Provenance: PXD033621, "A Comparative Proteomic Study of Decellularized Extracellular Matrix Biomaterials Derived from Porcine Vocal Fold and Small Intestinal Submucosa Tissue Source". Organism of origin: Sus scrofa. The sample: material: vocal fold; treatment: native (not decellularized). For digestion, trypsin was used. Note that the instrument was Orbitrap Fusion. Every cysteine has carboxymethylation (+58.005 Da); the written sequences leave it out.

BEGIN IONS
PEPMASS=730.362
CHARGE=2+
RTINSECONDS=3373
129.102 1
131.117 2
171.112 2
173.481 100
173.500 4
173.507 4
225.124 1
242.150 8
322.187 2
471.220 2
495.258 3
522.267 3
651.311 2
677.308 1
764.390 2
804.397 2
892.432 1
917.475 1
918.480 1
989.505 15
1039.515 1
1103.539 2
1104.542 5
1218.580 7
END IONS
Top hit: LQNDPQLEAEFR - very high, 99%
Modified residues: none
Share of listed intensity explained: 29%
Backbone bonds with an ion: 7 of 11
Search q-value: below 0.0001
Observed mass: 1458.709 Da
Order not shown by the fragments: L1-Q2, P5-Q6, A9-E10, F11-R12
Annotated peaks: 225.124 is b2-NH3, 242.150 is b2, 322.187 is y2, 471.220 is b4, 495.258 is y8^2, 522.267 is y4, 651.311 is y5, 764.390 is y6, 989.505 is y8, 1104.542 is y9, 1218.580 is y10